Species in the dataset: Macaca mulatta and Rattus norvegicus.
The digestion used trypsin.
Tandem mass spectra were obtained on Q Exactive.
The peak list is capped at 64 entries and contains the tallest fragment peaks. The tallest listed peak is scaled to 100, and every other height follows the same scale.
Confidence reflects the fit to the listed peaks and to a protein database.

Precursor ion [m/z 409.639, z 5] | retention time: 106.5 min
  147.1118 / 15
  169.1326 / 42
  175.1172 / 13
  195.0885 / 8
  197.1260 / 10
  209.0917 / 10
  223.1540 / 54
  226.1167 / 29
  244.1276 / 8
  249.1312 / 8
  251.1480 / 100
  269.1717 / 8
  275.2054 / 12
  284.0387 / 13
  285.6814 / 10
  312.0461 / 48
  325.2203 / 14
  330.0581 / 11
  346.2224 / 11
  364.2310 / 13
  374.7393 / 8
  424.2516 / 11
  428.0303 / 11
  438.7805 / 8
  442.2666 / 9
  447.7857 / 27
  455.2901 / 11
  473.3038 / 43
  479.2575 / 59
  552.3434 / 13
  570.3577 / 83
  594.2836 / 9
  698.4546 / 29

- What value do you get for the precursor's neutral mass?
  2043.159 Da, obtained as 5 × (m/z − 1.00728).

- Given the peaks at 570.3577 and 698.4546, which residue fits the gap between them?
  The gap equals 128.0969 and corresponds to lysine (K), which has a residue mass of 128.0950.

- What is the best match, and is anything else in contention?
  HLLDDKGQDKPVKPPTKK (confidence 99%)

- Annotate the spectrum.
  147.1118 y1; 169.1326 PV-CO internal; 197.1260 PV internal; 223.1540 a2; 244.1276 DK internal; 251.1480 b2; 275.2054 y2; 285.6814 y5^2+; 325.2203 KPV internal; 346.2224 b3-H2O; 364.2310 b3; 424.2516 KPPT internal; 438.7805 y8-H2O^2+; 447.7857 y8^2+; 455.2901 y4-H2O; 473.3038 y4; 479.2575 b4; 552.3434 y5-H2O; 570.3577 y5; 594.2836 b5; 698.4546 y6

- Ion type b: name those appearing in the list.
  b2, b3, b4 and b5.

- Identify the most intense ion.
  m/z 251.1480: b2, the first 2 residues (HL), charge 1+.

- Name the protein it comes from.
  Calpastatin (CAST, F6WXA7, Macaca mulatta), residues 696 to 713.